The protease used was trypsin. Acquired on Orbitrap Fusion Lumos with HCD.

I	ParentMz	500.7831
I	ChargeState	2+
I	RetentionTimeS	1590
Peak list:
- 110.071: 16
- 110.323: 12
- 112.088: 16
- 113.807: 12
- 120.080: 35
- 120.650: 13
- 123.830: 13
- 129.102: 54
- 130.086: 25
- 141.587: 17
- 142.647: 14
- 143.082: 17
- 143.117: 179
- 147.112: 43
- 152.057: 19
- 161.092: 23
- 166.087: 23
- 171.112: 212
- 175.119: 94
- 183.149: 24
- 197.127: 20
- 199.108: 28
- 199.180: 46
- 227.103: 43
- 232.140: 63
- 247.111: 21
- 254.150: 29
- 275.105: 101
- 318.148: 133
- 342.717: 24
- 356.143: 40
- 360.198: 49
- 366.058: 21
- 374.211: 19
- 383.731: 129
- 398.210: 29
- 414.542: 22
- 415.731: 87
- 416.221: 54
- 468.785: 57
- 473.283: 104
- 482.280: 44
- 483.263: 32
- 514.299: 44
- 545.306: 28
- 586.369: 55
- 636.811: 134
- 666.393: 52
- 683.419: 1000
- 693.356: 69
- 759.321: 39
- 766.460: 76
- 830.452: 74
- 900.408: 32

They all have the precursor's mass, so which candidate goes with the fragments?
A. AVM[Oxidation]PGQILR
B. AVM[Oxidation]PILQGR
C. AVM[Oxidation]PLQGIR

AVM[Oxidation]PILQGR, option B.

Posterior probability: 99%
Identified fragments: 175.119 is y1, 232.140 is y2, 360.198 is y3, 473.283 is y4, 586.369 is y5, 683.419 is y6, 830.452 is y7, 415.731 is y7^2, 171.112 is b2, 318.148 is b3, 666.393 is y6-NH3, 766.460 is y7-CH4SO, 383.731 is y7-CH4SO^2, 254.150 is b3-CH4SO, 143.117 is a2, 468.785 is parent-CH4SO^2, 247.111 is int. VM[Oxidation], 112.088 is immonium R-NH3